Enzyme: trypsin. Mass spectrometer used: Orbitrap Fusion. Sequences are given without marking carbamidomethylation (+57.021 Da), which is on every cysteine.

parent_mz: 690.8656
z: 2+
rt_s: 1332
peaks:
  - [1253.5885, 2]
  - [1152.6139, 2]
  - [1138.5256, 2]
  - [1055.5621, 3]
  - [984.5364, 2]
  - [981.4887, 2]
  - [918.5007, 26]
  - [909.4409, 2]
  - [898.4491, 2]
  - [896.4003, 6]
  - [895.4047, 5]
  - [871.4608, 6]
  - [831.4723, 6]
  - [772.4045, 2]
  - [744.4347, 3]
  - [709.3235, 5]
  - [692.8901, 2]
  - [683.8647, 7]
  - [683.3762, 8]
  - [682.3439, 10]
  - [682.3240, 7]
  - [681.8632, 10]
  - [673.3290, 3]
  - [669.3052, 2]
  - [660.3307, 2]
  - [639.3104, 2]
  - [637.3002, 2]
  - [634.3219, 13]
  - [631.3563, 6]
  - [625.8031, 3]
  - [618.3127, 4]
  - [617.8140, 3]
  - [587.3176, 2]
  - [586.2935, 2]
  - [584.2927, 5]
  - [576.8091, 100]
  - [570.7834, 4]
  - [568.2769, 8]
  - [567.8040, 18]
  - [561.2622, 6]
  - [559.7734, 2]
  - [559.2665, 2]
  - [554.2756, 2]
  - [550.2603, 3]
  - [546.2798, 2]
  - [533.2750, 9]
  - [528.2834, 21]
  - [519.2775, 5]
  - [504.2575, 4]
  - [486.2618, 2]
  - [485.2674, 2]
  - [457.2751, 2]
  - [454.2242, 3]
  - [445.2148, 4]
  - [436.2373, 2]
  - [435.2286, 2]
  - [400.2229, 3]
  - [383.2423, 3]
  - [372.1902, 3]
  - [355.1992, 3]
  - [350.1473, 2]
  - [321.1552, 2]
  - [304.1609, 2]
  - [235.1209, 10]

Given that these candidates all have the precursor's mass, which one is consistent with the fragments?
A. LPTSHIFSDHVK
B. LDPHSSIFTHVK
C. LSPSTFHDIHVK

Choice B (LDPHSSIFTHVK). How many b and y ions match? 4 for A, 14 for B and 5 for C.

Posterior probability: 0.99
Matched peaks:
* 383.2423 = y3
* 631.3563 = y5
* 744.4347 = y6
* 831.4723 = y7
* 918.5007 = y8
* 1055.5621 = y9
* 528.2834 = y9^2
* 1152.6139 = y10
* 576.8091 = y10^2
* 634.3219 = y11^2
* 550.2603 = b5
* 637.3002 = b6
* 568.2769 = b10^2
* 617.8140 = b11^2
* 519.2775 = y9-H2O^2
* 567.8040 = y10-H2O^2
* 625.8031 = y11-NH3^2
* 445.2148 = b4-H2O
* 559.2665 = b10-H2O^2
* 681.8632 = p-H2O^2
* 682.3439 = p-NH3^2
* 350.1473 = internal-DPH
* 559.7734 = b10-H2O^2 M+1
* 618.3127 = b11^2 M+1